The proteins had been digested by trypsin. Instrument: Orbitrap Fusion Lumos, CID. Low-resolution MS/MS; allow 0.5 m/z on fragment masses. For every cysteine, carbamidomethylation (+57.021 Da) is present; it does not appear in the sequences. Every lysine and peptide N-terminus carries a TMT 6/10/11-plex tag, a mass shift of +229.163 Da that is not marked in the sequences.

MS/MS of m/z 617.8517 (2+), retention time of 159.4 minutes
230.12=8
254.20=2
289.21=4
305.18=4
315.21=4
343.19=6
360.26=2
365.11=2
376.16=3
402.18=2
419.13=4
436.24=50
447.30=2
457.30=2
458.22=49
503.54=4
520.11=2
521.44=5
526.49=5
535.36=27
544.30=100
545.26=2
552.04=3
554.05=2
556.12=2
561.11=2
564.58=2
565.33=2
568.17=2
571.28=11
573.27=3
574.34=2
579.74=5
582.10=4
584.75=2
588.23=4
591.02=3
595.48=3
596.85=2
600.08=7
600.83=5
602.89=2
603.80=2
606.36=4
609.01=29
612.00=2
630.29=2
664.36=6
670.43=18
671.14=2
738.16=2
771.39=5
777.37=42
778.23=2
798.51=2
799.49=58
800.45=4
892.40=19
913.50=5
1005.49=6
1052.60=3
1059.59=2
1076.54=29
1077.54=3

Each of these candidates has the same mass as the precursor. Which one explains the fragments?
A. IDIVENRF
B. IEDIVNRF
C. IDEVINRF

Select A (IDIVENRF). The b and y ion matches total 12 for A, 6 for B and 8 for C.

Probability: 99%
Fragment assignments: y(2)-NH3 (305.18), a(1) (315.21), b(1) (343.19), y(3)-NH3 (419.13), y(3) (436.24), b(2) (458.22), b(7)++ (535.36), b(3) (571.28), prec-H2O++ (609.01), y(5) (664.36), b(4) (670.43), y(6) (777.37), y(6) 13C (778.23), b(5) (799.49), b(5) 13C (800.45), y(7) (892.40), b(6) (913.50), b(7)-NH3 (1052.60)